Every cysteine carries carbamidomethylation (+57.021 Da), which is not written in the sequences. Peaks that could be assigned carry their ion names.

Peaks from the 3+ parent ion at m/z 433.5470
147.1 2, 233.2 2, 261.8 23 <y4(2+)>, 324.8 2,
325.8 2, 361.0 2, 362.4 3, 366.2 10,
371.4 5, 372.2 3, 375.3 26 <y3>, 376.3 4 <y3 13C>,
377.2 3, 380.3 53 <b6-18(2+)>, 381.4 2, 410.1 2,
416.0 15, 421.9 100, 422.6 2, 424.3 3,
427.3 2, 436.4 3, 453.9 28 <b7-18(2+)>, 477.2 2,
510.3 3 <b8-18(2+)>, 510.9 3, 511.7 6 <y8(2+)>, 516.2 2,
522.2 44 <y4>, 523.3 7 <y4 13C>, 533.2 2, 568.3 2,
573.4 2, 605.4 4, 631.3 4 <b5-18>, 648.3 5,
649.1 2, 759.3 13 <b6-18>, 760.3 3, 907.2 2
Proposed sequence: EFKEDQFLDK
Confidence in the match: confident, 99%
Close rivals: nothing close
Modifications: none | Molecular formula: C59H87N13O20 | Theoretical neutral mass: 1297.6190 Da | Precursor error: +0.1 ppm | Bond coverage: 3 of 9 | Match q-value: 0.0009 | Measured neutral mass: 1297.619 Da | Order not fixed by the main ion series: E1-F2, K3-Q6, L8-K10

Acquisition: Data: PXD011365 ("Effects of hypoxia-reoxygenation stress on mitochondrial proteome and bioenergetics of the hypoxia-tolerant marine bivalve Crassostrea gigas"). organism=Magallana gigas. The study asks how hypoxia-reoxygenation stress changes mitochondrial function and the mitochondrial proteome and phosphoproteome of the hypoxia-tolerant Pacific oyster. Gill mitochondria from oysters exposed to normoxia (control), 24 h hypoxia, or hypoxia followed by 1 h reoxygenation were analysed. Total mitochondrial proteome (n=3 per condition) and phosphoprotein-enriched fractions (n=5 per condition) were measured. Experimental condition: material: gill mitochondria; extract: phosphoprotein-enriched mitochondrial proteins. The peptides come from proteins digested with trypsin. Fragment m/z values are accurate only to about 0.5.